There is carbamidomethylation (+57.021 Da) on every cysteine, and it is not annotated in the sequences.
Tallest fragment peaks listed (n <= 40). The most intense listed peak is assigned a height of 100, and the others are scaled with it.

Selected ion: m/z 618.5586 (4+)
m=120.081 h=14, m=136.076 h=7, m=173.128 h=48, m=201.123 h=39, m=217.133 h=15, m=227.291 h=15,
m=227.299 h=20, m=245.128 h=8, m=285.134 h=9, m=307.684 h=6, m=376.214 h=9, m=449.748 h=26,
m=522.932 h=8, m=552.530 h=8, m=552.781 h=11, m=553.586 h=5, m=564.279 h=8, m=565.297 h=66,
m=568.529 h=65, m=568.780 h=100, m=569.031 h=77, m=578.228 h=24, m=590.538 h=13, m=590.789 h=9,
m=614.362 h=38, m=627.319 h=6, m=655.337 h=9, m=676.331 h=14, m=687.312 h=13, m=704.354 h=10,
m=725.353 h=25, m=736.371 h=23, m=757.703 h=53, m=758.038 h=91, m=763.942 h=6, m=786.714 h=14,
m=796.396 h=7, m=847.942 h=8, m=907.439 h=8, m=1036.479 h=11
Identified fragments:
| m/z | ion |
|---|---|
| 614.362 | y5 |
| 307.684 | y5^2+ |
| 376.214 | y6^2+ +H |
| 449.748 | y7^2+ +F |
| 655.337 | y11^2+ |
| 565.297 | y14^3+ +IRD |
| 627.319 | y16^3+ +AD |
| 676.331 | y17^3+ +M[Oxidation] |
| 725.353 | y18^3+ +F |
| 757.703 | y19^3+ +P |
| 568.529 | y19^4+ |
| 786.714 | y20^3+ +S |
| 201.123 | b2 +LS |
| 173.128 | a2 |
| 578.228 | int(PFM[Oxidation]AD) |
| 120.081 | imm F |
| 568.780 | y19^4+ isotope |
| 569.031 | y19^4+ 2nd isotope |
| 758.038 | y19^3+ isotope |
Candidate sequences:
  LSPFM[Oxidation]ADIRDAPQDFHPDRVK - 0.99
Modifications: oxidation on M5
Monoisotopic mass: 2470.2063 Da
Precursor mass error: -0.4 ppm
Share of listed intensity explained: 77%
Bonds covered: 10 of 20
From protein: Filamin-A (FLNA, P21333)
Neutral mass: 2470.205 Da
Residues the ladder does not order: A6-D7, I8-D10, A11-D14, P17-K21

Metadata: The biological source of the sample is Homo sapiens. Carotid endarterectomy specimens from symptomatic and asymptomatic patients were dissected into the maximally diseased plaque zone and adjacent marginal zones. Extracellular vesicles were isolated from each region and profiled by label-free proteomics alongside a subset of intact tissues. The aim is to see how the plaque vesicle proteome differs by symptom status and tissue region. The sample was digested using trypsin. Note that the data were acquired on Orbitrap Exploris 480 with HCD fragmentation.